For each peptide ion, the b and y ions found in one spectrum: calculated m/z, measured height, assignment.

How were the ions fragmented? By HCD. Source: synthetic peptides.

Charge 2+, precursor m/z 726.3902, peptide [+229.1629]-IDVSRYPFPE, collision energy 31
245.1132 [100] y2+
343.2543 [25] b1+
392.1816 [4] y3+
400.7450 [17] b5++
458.2812 [56] b2+
482.2767 [13] b6++
489.2344 [8] y4+
530.8030 [7] b7++
557.3496 [8] b3+
604.3373 [36] b8++
644.3817 [4] b4+
652.2977 [6] y5+
652.8636 [15] b9++
800.4828 [5] b5+
808.3988 [2] y6+
895.4308 [5] y7+
963.5461 [4] b6+
994.4993 [20] y8+
1109.5262 [14] y9+
1207.6672 [5] b8+

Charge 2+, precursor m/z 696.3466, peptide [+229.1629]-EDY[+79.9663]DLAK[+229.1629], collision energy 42
359.2128 [43] b1+
376.2757 [100] y1+
447.3128 [56] y2+
474.2397 [83] b2+
560.3969 [63] y3+
675.4238 [12] y4+
717.2694 [13] b3+
832.2963 [92] b4+
918.4535 [14] y5+
945.3804 [23] b5+
1016.4175 [18] b6+
1033.4805 [9] y6+

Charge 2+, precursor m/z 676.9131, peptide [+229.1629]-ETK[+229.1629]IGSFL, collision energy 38
132.1019 [3] y1+
279.1703 [15] y2+
359.2128 [62] b1+
460.2605 [19] b2+
465.8049 [50] b4++
494.3156 [52] b5++
536.3079 [2] y5+
537.8316 [100] b6++
611.3658 [53] b7++
817.5184 [6] b3+
893.5658 [8] y6+
930.6024 [2] b4+
987.6239 [4] b5+
994.6135 [18] y7+
1074.6559 [2] b6+

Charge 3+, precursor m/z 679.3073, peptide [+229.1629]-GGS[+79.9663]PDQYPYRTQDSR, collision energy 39
175.1190 [21] y1+
262.1510 [100] y2+
287.1917 [3] b1+
344.2131 [5] b2+
505.2365 [2] y4+
511.2115 [1] b3+
511.7543 [3] y8++
593.2860 [1] y9++
606.2842 [3] y5+
657.3153 [13] y10++
723.2912 [4] b5+
763.3552 [6] y12++
851.3498 [2] b6+
925.4486 [1] y7+

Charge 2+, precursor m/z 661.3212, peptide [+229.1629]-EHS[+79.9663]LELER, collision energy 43
175.1190 [100] y1+
304.1616 [7] y2+
359.2128 [51] b1+
417.2456 [29] y3+
496.2717 [19] b2+
546.2882 [7] y4+
659.3723 [11] y5+

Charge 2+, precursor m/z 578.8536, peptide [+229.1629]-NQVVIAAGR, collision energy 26
175.1190 [91] y1+
232.1404 [12] y2+
303.1775 [15] y3+
344.2131 [80] b1+
374.2146 [28] y4+
472.2717 [58] b2+
487.2987 [28] y5+
571.3401 [100] b3+
586.3671 [60] y6+
670.4086 [98] b4+
685.4355 [56] y7+
783.4926 [78] b5+
813.4941 [58] y8+
854.5297 [66] b6+
925.5668 [53] b7+
982.5883 [48] b8+

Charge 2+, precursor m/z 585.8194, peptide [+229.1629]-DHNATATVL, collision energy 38
132.1019 [2] y1+
231.1703 [10] y2+
334.1717 [100] b4++
345.1971 [7] b1+
384.6955 [63] b5++
420.2141 [26] b6++
470.7379 [9] b7++
482.2561 [20] b2+
520.2722 [1] b8++
596.2990 [15] b3+
667.3361 [18] b4+
768.3838 [9] b5+
839.4209 [6] b6+
940.4686 [4] b7+

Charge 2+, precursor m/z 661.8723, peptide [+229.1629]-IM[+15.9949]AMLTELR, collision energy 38
175.1190 [56] y1+
288.2030 [100] y2+
343.2543 [67] b1+
417.2456 [6] y3+
490.2897 [4] b2+
518.2933 [3] y4+
561.3268 [7] b3+
631.3774 [4] y5+
692.3672 [11] b4+
762.4178 [6] y6+
805.4514 [5] b5+
833.4550 [12] y7+
906.4990 [4] b6+
980.4904 [3] y8+
1035.5416 [8] b7+

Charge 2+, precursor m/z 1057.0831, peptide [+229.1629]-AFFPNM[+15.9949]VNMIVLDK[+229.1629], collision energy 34
301.2073 [38] b1+
376.2757 [97] y1+
448.2757 [76] b2+
491.3027 [24] y2+
595.3442 [100] b3+
604.3867 [31] y3+
692.3969 [2] b4+
703.4551 [25] y4+
759.9147 [5] y11++
806.4398 [9] b5+
816.5392 [10] y5+
833.4489 [2] y12++
947.5797 [7] y6+
953.4752 [3] b6+
1052.5437 [3] b7+
1061.6227 [13] y7+
1160.6910 [5] y8+
1166.5865 [2] b8+
1297.6271 [2] b9+
1410.7112 [2] b10+
1518.8221 [5] y11+

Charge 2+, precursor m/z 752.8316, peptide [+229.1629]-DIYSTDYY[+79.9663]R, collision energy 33
175.1190 [38] y1+
345.1971 [67] b1+
418.1486 [100] y2+
458.2812 [24] b2+
581.2119 [65] y3+
621.3445 [22] b3+
696.2389 [5] y4+
708.3766 [10] b4+
797.2866 [5] y5+
809.4243 [5] b5+
884.3186 [15] y6+
924.4512 [60] b6+
1047.3820 [17] y7+
1160.4659 [24] y8+
1330.5442 [8] b8+

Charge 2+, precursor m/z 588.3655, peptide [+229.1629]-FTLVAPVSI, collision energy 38
132.1019 [13] y1+
219.1339 [33] y2+
318.2024 [1] y3+
377.2386 [8] b1+
415.2551 [10] y4+
478.2863 [19] b2+
486.2922 [1] y5+
591.3704 [58] b3+
690.4388 [80] b4+
761.4759 [100] b5+
858.5287 [4] b6+
957.5970 [6] b7+

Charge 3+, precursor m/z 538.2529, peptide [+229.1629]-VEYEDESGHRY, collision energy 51
182.0812 [3] y1+
238.1242 [7] y3++
266.6350 [2] y4++
329.2386 [56] b1+
338.1823 [9] y2+
458.2812 [100] b2+
475.2412 [6] y3+
532.2626 [9] y4+
619.2947 [11] y5+
621.3445 [18] b3+
748.3373 [2] y6+
750.3871 [6] b4+
863.3642 [2] y7+
865.4141 [5] b5+